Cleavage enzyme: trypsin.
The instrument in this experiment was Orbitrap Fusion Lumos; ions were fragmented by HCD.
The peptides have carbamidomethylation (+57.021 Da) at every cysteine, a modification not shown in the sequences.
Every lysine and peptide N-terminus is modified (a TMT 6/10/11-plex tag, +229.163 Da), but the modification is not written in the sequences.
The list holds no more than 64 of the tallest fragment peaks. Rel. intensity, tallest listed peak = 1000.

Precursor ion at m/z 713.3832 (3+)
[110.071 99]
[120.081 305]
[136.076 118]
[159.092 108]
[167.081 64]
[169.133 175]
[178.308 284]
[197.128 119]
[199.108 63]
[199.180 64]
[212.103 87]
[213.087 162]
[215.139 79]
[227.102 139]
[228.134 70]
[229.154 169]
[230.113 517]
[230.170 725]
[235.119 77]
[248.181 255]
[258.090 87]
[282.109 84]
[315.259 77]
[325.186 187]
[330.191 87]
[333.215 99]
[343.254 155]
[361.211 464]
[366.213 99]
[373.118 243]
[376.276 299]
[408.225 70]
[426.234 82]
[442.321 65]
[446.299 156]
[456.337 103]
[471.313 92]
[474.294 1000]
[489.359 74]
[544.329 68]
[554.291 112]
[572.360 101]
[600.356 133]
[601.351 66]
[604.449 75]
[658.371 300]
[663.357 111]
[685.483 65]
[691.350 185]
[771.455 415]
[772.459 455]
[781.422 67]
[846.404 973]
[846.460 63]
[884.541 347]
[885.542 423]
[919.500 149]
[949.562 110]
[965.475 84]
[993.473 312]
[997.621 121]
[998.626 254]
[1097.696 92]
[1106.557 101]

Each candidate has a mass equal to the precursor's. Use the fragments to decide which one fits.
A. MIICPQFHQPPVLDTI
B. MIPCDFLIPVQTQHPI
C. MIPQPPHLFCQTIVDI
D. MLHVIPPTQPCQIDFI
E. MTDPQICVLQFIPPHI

The peptide is MIPCDFLIPVQTQHPI (B). Count the b and y ions that match: 2 for A, 8 for B, 2 for C, 2 for D and 4 for E.

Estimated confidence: very strong
Identified fragments: immonium H (110.071), immonium F (120.081), y2 (229.154), tag ion (230.170), internal PVQ (325.186), a1 (333.215), b1 (361.211), y3 (366.213), internal PCD (373.118), internal PVQT (426.234), a2 (446.299), b2 (474.294), internal PVQTQ (554.291), internal PVQTQH (691.350), b5 (846.404), y8 (919.500), a6 (965.475), b6 (993.473), b7 (1106.557)